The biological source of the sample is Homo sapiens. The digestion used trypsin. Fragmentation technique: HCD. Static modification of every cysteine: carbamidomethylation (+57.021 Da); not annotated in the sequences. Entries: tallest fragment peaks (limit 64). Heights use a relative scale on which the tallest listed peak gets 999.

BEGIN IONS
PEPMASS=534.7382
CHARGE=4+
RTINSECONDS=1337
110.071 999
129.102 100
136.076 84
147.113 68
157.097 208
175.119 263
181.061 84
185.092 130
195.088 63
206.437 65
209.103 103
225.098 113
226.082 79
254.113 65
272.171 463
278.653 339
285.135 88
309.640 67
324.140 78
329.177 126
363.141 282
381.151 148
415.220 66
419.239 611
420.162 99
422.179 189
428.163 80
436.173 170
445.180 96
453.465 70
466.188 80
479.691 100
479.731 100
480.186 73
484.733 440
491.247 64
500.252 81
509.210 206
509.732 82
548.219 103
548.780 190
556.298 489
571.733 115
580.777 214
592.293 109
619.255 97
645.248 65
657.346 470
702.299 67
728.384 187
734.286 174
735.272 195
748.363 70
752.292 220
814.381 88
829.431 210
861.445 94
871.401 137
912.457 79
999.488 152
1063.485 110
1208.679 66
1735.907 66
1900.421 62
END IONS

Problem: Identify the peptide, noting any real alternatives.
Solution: ENHGQADHSPSM(ox)TATHFPR
Conf.: 99%
Alternatives: none

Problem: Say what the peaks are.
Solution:
175.119 → y_1
272.171 → y_2
419.239 → y_3
556.298 → y_4
278.653 → y_4^2
657.346 → y_5
329.177 → y_5^2
728.384 → y_6
829.431 → y_7
415.220 → y_7^2
580.777 → y_10^2
381.151 → b_3
752.292 → b_7
445.180 → b_8^2
479.731 → y_8-18^2
548.780 → y_10-64^2
226.082 → b_2-18
363.141 → b_3-18
420.162 → b_4-18
548.219 → b_5-18
619.255 → b_6-18
734.286 → b_7-18
735.272 → b_7-17
436.173 → b_8-18^2
479.691 → b_9-18^2
480.186 → b_9-17^2
571.733 → b_11-18^2
645.248 → b_12-18^2
157.097 → SP-28 internal
185.092 → SP internal
195.088 → HG internal
225.098 → HS internal
285.135 → HF internal
110.071 → H immonium

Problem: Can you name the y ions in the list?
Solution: y1, y2, y3, y4, y5, y6, y7 and y10.

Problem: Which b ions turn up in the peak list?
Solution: b3, b7 and b8.